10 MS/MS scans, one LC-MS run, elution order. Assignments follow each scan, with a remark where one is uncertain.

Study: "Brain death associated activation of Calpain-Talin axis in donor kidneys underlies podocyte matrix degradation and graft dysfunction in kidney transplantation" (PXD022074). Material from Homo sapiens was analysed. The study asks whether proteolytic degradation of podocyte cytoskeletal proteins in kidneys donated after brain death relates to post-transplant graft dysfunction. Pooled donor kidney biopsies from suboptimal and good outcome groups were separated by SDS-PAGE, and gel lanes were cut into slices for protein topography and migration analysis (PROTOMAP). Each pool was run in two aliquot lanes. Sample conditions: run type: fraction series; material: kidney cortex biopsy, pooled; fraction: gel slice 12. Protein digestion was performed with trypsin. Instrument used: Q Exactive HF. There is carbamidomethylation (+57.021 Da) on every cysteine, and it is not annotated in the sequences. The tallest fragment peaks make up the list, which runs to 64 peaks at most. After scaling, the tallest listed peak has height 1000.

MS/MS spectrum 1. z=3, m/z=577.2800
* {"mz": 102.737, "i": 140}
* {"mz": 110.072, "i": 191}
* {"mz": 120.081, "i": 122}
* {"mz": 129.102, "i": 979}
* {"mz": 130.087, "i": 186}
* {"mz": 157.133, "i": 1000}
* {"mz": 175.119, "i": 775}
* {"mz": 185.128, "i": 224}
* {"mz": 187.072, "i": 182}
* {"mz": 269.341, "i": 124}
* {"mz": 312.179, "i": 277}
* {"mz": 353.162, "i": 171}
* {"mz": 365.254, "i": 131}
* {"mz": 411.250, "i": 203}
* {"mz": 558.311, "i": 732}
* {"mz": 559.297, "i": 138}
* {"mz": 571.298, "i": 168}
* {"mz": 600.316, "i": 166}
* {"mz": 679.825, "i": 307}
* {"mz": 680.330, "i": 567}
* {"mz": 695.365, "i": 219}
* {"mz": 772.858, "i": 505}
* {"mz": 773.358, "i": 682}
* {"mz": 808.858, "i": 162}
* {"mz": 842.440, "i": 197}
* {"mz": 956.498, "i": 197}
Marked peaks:
175.119: y1+ +R
312.179: y2+ +H
411.250: y3+ +V
558.311: y4+ +F
695.365: y5+ +H
842.440: y6+ +F
956.498: y7+ +N
571.298: y9++ +GK
679.825: y11++ +CG
772.858: y13++ +GE
185.128: b2+ +LA
773.358: b8+
157.133: a2+
187.072: GE internal
110.072: Imm-H
120.081: Imm-F
680.330: y11++ isotope
Rank 1: LAGECGGKNFHFVHR selected as M+1 (prob. 0.30)

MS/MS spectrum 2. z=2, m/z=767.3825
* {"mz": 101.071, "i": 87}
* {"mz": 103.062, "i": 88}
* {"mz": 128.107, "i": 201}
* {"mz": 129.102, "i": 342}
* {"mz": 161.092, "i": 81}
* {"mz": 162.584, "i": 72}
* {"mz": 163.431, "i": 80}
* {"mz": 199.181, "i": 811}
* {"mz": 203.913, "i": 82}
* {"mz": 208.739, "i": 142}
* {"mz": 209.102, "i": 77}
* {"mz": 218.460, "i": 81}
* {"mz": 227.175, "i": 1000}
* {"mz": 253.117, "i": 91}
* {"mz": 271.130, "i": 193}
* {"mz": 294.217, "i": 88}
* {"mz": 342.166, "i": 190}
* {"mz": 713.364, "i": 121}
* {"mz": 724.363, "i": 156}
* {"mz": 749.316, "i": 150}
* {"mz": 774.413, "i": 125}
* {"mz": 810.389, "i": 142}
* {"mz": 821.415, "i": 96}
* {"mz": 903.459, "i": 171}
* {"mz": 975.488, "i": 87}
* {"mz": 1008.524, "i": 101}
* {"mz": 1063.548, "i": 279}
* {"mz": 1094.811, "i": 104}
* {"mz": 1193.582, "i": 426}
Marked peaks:
161.092: y2+ +AA
810.389: y8+
1063.548: y10+ +PR
271.130: b2+ +[Acetyl]-LD
342.166: b3+ +A
724.363: b6+ +EPR
821.415: b7+ +P
253.117: b2-H2O+
128.107: a1+
101.071: Imm-Q
Rank 1: [Acetyl]-LDAEPRPPPTQEAA (prob. 0.40)

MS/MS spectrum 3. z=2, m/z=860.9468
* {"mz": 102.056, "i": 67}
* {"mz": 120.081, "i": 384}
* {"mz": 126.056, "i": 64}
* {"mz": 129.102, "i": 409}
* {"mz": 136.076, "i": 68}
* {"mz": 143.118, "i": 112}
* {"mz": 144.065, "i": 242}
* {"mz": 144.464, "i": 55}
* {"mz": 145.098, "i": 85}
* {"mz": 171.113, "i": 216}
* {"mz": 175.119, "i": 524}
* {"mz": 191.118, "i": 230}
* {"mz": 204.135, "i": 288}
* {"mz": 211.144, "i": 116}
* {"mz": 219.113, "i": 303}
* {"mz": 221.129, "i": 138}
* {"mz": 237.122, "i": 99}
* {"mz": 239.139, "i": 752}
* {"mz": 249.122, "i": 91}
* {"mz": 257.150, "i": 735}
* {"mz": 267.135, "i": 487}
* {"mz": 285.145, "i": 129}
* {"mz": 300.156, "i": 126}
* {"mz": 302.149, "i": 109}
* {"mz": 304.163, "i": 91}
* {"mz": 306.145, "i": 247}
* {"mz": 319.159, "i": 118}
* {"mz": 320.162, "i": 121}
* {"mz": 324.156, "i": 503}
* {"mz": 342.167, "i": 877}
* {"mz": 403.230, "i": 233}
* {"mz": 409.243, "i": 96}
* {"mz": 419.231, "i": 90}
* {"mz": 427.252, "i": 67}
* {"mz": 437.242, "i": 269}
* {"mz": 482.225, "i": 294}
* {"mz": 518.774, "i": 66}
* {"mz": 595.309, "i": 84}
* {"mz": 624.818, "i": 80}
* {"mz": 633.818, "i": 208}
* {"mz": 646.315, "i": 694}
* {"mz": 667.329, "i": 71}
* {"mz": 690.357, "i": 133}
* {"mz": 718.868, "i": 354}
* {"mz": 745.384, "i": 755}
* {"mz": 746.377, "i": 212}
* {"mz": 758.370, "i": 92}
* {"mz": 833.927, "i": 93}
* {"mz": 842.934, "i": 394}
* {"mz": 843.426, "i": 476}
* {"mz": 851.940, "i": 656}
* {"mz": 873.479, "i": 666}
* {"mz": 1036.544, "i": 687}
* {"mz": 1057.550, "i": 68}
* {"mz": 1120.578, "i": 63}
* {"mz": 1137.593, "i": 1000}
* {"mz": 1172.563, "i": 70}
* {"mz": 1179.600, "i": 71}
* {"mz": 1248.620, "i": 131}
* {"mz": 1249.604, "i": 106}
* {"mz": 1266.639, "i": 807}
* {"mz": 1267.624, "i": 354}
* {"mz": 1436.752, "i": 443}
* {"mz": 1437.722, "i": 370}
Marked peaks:
175.119: y1+ +R
304.163: y2+ +E
403.230: y3+ +V
646.315: y5+ +NE
745.384: y6+ +V
873.479: y7+ +K
437.242: y7++
1036.544: y8+ +Y
518.774: y8++
1137.593: y9+ +T
1266.639: y10+ +E
633.818: y10++
690.357: y11++ +L
1436.752: y12+ +G
718.868: y12++
285.145: b2+ +[Acetyl]-EL
342.167: b3+ +G
595.309: b10++
1120.578: y9-NH3+
1248.620: y10-H2O+
1249.604: y10-NH3+
624.818: y10-H2O++
267.135: b2-H2O+
324.156: b3-H2O+
667.329: b6-H2O+
1057.550: b9-H2O+
144.065: a1+
257.150: a2+
851.940: p-H2O++
143.118: LG-CO internal
171.113: LG internal
300.156: GLE internal
102.056: Imm-E
136.076: Imm-Y
Rank 1: [Acetyl]-ELGLETYKVNEVER (prob. 0.65)

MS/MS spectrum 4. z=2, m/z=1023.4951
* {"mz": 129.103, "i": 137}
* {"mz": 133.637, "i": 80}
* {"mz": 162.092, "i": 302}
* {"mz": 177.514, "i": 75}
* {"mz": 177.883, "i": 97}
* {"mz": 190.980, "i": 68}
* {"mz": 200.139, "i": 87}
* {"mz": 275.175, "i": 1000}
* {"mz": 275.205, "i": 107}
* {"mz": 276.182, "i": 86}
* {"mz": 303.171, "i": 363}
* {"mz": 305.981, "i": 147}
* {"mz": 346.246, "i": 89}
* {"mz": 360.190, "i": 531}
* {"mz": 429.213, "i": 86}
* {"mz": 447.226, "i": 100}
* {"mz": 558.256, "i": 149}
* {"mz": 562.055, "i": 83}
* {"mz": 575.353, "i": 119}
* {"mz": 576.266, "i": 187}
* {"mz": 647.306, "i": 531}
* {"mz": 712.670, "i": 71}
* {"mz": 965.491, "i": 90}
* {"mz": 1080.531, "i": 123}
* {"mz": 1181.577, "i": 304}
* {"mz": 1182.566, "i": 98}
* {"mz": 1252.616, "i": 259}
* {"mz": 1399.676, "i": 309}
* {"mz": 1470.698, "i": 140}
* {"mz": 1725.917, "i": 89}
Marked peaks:
275.205: y2+ +KK
346.246: y3+ +A
575.353: y6+ +SAA
965.491: y9+ +FQD
1080.531: y10+ +D
1181.577: y11+ +T
1252.616: y12+ +A
1399.676: y13+ +F
1470.698: y14+ +A
303.171: b2+ +[Delta:H(2)C(2)]-LY
360.190: b3+ +G
447.226: b4+ +S
576.266: b5+ +E
647.306: b6+ +A
129.103: y1-H2O+
429.213: b4-H2O+
558.256: b5-H2O+
275.175: a2+
200.139: AK internal
Rank 1: [Delta:H(2)C(2)]-LYGSEAFATDFQDSAAAKK (prob. 0.90)
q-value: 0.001
Taxon: Homo sapiens
Residues whose order the peaks leave open: L1-Y2, F11-D13, S14-A16

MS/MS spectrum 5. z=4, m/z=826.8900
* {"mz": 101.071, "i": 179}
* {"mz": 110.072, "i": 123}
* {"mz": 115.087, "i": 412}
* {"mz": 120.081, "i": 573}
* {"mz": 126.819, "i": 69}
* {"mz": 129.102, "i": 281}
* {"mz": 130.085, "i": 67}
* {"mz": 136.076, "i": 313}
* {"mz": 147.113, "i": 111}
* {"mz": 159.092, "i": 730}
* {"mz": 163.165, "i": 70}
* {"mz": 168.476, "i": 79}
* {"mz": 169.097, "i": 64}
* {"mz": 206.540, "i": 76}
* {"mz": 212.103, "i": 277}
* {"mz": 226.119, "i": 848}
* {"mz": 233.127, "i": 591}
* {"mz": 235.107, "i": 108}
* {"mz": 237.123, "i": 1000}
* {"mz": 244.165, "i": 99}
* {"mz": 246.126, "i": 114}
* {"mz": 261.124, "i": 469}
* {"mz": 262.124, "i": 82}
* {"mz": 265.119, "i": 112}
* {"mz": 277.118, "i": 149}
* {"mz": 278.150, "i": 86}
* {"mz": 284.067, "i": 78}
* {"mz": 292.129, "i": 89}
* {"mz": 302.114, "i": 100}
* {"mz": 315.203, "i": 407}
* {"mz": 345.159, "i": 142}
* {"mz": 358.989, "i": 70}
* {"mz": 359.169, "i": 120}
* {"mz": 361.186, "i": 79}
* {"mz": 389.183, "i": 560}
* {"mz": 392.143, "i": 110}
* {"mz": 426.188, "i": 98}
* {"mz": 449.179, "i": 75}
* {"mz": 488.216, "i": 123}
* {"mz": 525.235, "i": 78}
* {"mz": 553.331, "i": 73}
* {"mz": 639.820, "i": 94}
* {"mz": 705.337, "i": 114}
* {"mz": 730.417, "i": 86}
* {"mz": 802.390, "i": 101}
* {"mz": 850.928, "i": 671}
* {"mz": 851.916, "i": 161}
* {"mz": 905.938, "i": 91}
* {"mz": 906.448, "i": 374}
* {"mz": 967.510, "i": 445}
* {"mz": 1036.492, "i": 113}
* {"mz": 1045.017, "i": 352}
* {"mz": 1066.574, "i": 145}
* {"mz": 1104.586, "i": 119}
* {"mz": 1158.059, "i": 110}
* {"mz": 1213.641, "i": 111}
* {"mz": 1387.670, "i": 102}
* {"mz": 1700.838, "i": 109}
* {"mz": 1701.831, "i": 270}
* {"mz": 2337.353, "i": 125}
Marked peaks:
147.113: y1+ +K
315.203: y3+ +PA
967.510: y9+
1066.574: y10+ +V
1213.641: y11+ +F
802.390: y14++ +NFE
1700.838: y15+ +P
850.928: y15++
1045.017: y18++ +PYQ
265.119: b2+ +TY
129.102: y1-H2O+
130.085: y1-NH3+
905.938: y16-H2O++
906.448: y16-NH3++
1036.492: y18-NH3++
237.123: a2+
169.097: PA internal
212.103: PN internal
226.119: PQ internal
233.127: PY-CO internal
261.124: PY internal
277.118: FE internal
292.129: YQ internal
302.114: WD internal
359.169: PNF internal
361.186: FVGG internal
389.183: QPY internal
392.143: DFE internal
426.188: HCK internal
449.179: WDF internal
101.071: Imm-Q
110.072: Imm-H
120.081: Imm-F
136.076: Imm-Y
159.092: Imm-W
1701.831: y15+ isotope
Rank 1: TYWDFEFPQPYQPNFEFVGGLHCKPAK selected as M+2 (prob. 0.65); alternatively TYWDFEFPQ[Deamidated]PYQPNFEFVGGLHCKPAK selected as M+1 (prob. 0.25)
The extra dalton could be deamidation or an isotope peak.
Taxon: Homo sapiens

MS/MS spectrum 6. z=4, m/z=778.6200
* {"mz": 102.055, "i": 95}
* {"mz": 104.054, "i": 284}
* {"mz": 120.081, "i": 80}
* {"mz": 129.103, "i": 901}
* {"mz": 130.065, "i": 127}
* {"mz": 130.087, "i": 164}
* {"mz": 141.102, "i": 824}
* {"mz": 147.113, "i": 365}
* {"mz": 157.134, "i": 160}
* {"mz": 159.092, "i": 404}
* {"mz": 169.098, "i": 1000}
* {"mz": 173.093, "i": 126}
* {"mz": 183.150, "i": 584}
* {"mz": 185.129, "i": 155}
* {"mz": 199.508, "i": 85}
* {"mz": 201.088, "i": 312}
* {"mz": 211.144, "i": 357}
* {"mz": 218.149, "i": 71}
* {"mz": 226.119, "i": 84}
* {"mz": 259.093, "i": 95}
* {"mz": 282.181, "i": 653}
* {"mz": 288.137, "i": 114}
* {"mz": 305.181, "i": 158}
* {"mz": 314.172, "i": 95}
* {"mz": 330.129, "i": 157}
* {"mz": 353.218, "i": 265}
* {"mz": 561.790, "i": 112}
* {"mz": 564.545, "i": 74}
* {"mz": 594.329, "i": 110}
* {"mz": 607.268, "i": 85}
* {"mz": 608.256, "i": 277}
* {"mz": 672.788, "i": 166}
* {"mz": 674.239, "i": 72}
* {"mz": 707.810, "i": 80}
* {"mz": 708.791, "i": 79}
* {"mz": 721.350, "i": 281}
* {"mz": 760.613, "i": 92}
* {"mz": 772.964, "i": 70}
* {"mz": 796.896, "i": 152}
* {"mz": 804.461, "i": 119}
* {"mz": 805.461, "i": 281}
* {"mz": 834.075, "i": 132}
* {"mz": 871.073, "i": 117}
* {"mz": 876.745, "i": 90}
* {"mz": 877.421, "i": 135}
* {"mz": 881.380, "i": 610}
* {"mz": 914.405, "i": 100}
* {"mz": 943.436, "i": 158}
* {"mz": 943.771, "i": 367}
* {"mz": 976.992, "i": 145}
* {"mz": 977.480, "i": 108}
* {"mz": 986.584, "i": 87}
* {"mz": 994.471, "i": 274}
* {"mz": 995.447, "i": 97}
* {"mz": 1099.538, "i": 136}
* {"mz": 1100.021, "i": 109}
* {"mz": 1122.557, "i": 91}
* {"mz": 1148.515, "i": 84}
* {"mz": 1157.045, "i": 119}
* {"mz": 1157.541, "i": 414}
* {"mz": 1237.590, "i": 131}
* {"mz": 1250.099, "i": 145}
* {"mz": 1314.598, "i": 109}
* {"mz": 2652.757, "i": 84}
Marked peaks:
147.113: y1+ +K
218.149: y2+ +A
305.181: y3+ +S
721.350: y6+ +WTE
881.380: y7+ +C
994.471: y8+ +L
1122.557: y9+ +K
561.790: y9++
1237.590: y10+ +D
796.896: y13++ +ELL
976.992: y16++ +TMK
1099.538: y18++ +NM
1157.045: y19++ +D
1250.099: y20++ +W
1314.598: y21++ +E
876.745: y21+++
943.436: y23+++ +AE
169.098: b2+ +AP
282.181: b3+ +L
353.218: b4+ +A
129.103: y1-H2O+
130.087: y1-NH3+
1148.515: y19-NH3++
141.102: a2+
157.134: LA-CO internal
173.093: AE-CO internal
183.150: PL-CO internal
185.129: LA internal
201.088: AE internal
211.144: PL internal
259.093: EE internal
314.172: LAE internal
330.129: AEE internal
102.055: Imm-E
104.054: Imm-M
159.092: Imm-W
943.771: y23+++ isotope
1157.541: y19++ isotope
Rank 1: APLAEEWDNMTMKELLDKLCWTESAK selected as M+2 (prob. 0.85); alternatively APLAEEWDN[Deamidated]MTMKELLDKLCWTESAK selected as M+1 (prob. 0.15)
The extra dalton could be deamidation or an isotope peak.
Chemical formula: C136H213N33O44S3
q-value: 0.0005
Taxon: Homo sapiens
Residues whose order the peaks leave open: A1-P2, N9-M10, T11-K13, E14-L16, W21-E23

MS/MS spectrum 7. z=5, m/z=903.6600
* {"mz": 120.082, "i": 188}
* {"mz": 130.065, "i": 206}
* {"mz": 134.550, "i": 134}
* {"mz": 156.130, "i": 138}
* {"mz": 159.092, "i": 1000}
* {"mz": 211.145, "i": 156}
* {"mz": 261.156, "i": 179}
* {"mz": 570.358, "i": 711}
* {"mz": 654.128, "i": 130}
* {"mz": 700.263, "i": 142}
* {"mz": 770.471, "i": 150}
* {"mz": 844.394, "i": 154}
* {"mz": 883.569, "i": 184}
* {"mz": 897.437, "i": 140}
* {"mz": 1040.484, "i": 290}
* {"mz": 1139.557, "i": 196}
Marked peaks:
261.156: y2+ +NK
570.358: y5+ +PLV
770.471: y7+ +SI
883.569: y8+ +L
211.145: IP internal
120.082: Imm-F
159.092: Imm-W
Rank 1: ALHDEEATIIHHYAFSENPTVFKYPDFAAGWALSIPLVNK selected as M+2 (prob. 0.35); alternatively ALHDEEATIIHHYAFSEN[Deamidated]PTVFKYPDFAAGWALSIPLVNK selected as M+1 (prob. 0.20)
The extra dalton could be deamidation or an isotope peak.

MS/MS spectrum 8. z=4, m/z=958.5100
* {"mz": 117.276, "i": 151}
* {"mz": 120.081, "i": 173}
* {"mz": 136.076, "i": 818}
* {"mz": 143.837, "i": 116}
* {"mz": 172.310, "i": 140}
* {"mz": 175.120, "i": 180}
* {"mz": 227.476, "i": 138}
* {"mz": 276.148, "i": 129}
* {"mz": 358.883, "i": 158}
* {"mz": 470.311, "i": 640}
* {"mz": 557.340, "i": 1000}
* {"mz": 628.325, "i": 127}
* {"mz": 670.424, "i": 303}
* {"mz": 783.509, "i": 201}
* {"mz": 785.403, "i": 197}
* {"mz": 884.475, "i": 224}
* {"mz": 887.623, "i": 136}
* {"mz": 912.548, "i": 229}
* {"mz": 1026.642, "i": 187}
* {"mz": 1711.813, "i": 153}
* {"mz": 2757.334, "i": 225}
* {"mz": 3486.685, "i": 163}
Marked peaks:
175.120: y1+ +R
470.311: y4+ +PVV
557.340: y5+ +S
670.424: y6+ +L
783.509: y7+ +L
912.548: y8+ +E
136.076: Imm-Y
Rank 1: KHPAAQLEYVICDSQSSVVLASQEYLELLSPVVR selected as M+2 (prob. 0.55)

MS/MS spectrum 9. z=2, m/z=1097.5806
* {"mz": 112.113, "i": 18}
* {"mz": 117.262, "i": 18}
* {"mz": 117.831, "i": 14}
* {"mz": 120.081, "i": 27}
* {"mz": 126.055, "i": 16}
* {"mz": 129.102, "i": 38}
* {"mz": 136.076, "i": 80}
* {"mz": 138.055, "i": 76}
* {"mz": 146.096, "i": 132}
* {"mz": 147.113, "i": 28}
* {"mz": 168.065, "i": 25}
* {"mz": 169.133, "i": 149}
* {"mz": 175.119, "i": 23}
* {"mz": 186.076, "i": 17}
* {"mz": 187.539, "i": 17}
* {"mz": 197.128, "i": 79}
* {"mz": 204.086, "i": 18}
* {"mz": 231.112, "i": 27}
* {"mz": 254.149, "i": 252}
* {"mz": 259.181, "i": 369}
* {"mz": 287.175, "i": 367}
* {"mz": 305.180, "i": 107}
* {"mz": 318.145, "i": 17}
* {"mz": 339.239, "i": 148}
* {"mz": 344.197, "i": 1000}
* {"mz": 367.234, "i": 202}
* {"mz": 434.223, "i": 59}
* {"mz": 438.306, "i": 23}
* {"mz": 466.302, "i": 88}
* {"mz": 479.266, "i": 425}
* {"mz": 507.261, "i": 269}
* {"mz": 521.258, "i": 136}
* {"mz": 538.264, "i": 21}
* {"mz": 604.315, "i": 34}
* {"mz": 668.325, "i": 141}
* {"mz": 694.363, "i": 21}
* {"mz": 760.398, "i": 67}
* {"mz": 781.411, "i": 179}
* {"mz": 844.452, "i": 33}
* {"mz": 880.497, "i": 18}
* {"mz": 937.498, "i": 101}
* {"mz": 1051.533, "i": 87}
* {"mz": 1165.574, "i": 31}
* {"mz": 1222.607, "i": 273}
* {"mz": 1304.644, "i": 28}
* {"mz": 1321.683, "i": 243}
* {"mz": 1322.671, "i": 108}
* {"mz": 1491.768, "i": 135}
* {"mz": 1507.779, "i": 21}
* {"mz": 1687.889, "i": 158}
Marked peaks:
147.113: y1+ +K
305.180: y3+ +SA
434.223: y4+ +E
521.258: y5+ +S
668.325: y6+ +F
781.411: y7+ +L
937.498: y9+ +GV
1051.533: y10+ +N
1165.574: y11+ +N
1222.607: y12+ +G
1321.683: y13+ +V
1491.768: y15+ +GI
1687.889: y17+ +PV
844.452: y17++
287.175: b2+ +[Delta:H(2)C(2)]-IF
344.197: b3+ +G
507.261: b4+ +Y
604.315: b5+ +P
760.398: b7+ +VG
129.102: y1-H2O+
1304.644: y13-NH3+
112.113: a1+
259.181: a2+
479.266: a4+
169.133: PV-CO internal
197.128: PV internal
254.149: PVG internal
318.145: GYP internal
367.234: PVGI internal
466.302: PVGIV internal
120.081: Imm-F
136.076: Imm-Y
Rank 1: [Delta:H(2)C(2)]-IFGYPVGIVGNNGVLFSESAK (prob. 0.90)
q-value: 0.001
Taxon: Homo sapiens
Residues whose order the peaks leave open: I1-F2, G13-V14, S19-A20

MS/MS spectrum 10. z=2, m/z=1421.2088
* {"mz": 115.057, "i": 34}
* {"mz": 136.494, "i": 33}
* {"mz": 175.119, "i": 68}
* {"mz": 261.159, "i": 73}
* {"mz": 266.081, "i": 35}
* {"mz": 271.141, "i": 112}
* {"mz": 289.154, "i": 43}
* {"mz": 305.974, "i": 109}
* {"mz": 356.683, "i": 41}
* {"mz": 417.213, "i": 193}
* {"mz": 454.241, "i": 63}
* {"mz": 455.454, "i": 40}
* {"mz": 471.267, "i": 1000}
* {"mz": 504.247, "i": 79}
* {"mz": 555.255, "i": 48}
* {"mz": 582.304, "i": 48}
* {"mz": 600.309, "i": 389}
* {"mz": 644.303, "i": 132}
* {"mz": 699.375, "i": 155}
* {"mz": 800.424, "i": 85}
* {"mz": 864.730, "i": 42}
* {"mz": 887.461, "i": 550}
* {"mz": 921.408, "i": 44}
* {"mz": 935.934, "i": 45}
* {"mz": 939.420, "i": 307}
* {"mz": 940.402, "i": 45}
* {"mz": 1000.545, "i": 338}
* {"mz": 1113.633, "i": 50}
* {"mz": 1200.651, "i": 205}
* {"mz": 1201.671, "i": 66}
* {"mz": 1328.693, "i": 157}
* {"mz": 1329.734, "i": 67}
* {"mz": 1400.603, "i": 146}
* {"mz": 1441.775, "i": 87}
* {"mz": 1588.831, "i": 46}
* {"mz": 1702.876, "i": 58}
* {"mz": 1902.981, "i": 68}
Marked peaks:
175.119: y1+ +R
471.267: y4+ +PAQ
600.309: y5+ +E
699.375: y6+ +V
800.424: y7+ +T
887.461: y8+ +S
1000.545: y9+ +I
1113.633: y10+ +I
1200.651: y11+ +S
1328.693: y12+ +Q
1441.775: y13+ +I
1902.981: y17+
289.154: b2+ +[Acetyl]-VF
417.213: b3+ +Q
504.247: b4+ +S
939.420: b8+
1400.603: b12+
454.241: y4-NH3+
582.304: y5-H2O+
271.141: b2-H2O+
644.303: b6-H2O+
921.408: b8-H2O+
261.159: a2+
Rank 1: [Acetyl]-VFQSSANYAENFIQSIISTVEPAQR (prob. 0.90)
Chemical formula: C126H193N33O42
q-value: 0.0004
Taxon: Homo sapiens
Residues whose order the peaks leave open: V1-F2, S5-Y8, A9-F12, P22-Q24